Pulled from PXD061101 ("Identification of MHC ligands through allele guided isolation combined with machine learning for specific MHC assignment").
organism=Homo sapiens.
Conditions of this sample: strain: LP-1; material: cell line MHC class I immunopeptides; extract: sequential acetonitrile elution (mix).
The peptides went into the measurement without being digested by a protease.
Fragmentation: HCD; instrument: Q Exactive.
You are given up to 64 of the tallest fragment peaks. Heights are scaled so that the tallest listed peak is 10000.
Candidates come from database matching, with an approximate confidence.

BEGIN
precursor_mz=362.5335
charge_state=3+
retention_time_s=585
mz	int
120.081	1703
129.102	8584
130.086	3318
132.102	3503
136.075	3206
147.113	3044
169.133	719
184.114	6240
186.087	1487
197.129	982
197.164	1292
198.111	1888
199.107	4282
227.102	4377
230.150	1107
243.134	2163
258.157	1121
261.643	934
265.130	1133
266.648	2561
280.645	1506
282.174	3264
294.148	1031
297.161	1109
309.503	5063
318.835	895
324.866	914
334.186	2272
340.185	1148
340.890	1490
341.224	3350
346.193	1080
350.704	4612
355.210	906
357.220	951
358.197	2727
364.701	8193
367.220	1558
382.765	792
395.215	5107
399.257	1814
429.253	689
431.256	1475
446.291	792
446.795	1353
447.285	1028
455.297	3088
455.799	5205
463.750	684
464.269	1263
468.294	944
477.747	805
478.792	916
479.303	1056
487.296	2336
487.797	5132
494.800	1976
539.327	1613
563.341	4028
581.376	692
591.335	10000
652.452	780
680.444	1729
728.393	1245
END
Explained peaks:
  132.102 y1+
  198.111 b3++
  243.134 y2-H2O+
  258.157 b2+
  334.186 internal HPV
  340.185 y3-H2O+
  346.193 y6++
  358.197 y3+
  364.701 b6++
  367.220 a3+
  395.215 b3+
  477.747 b8++
  563.341 a5+
  591.335 b5+
  728.393 b6+
Proposed peptide: RTHPVHPEL
Certainty: almost certain, 99%
Runners-up: n/a
Modified residues: none | Chemical formula: C48H76N16O13 | Error: +0.8 ppm | Species: Homo sapiens | Neutral mass: 1084.579 Da